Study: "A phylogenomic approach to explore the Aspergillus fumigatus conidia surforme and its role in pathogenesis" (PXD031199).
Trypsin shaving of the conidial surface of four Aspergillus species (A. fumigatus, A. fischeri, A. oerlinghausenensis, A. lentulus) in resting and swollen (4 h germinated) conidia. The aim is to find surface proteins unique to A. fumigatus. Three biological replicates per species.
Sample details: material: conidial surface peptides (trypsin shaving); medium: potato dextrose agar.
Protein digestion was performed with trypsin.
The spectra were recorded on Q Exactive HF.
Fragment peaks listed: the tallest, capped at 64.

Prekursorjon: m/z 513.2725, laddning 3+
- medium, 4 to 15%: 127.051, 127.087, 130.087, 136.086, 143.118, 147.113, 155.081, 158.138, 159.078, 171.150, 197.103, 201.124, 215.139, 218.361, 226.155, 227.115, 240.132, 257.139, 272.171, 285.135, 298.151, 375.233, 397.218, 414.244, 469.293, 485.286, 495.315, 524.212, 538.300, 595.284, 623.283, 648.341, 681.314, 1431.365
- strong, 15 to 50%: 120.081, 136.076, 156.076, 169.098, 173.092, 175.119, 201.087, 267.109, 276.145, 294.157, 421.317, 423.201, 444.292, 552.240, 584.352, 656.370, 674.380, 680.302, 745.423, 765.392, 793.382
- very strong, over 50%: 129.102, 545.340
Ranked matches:
1. GVHEEAGLAETGRVL	near certain, 99%
Cleavages seen: 9 of 14
Cleavage: one end was not made by the enzyme
Assigned peaks: y4 444.292; y5 545.340; y6 674.380; y7 745.423; b3 294.157; b4 423.201; b5 552.240; b6 623.283; b7 680.302; b8 793.382; y6-H2O 656.370; b3-H2O 276.145; a2 129.102; a6 595.284; a8 765.392; internal TG 159.078; internal EA-CO 173.092; internal EA 201.087; internal HE 267.109; internal TGRV 414.244